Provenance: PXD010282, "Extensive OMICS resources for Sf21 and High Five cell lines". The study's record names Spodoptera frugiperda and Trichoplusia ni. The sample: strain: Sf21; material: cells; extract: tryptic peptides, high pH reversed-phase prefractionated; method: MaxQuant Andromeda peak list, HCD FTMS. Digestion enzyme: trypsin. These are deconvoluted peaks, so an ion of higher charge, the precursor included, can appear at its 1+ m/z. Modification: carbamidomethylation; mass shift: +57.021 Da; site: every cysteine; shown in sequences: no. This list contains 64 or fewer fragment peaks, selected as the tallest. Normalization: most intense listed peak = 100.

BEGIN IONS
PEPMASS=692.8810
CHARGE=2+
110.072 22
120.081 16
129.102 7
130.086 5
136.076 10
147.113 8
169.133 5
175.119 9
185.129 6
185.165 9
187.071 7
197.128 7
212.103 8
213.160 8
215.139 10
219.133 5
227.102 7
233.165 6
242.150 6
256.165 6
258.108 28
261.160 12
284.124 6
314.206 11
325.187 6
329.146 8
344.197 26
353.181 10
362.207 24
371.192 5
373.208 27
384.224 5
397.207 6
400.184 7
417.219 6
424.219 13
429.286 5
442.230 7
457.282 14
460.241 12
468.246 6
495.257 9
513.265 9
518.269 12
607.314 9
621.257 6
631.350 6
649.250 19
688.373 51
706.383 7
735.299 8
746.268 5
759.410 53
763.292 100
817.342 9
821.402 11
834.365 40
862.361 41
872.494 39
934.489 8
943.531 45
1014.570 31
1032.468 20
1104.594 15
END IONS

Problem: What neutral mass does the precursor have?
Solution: 1383.747 Da = 2 × (m/z − 1.00728).

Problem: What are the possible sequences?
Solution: EGALAALAGLTGGGAR
Confidence: high, 99%

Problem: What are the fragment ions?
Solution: {"y1": 175.119, "b2": 187.071, "internal-GAL": 242.150, "internal-ALA": 256.165, "b3": 258.108, "b4-H2O": 353.181, "b4": 371.192, "y5": 417.219, "b5-H2O": 424.219, "b5": 442.230, "b6-H2O": 495.257, "b6": 513.265, "y6": 518.269, "y7": 631.350, "y8": 688.373, "y9": 759.410, "y10": 872.494, "y11": 943.531, "y12": 1014.570}

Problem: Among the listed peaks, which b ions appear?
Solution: b2, b3, b4, b5 and b6.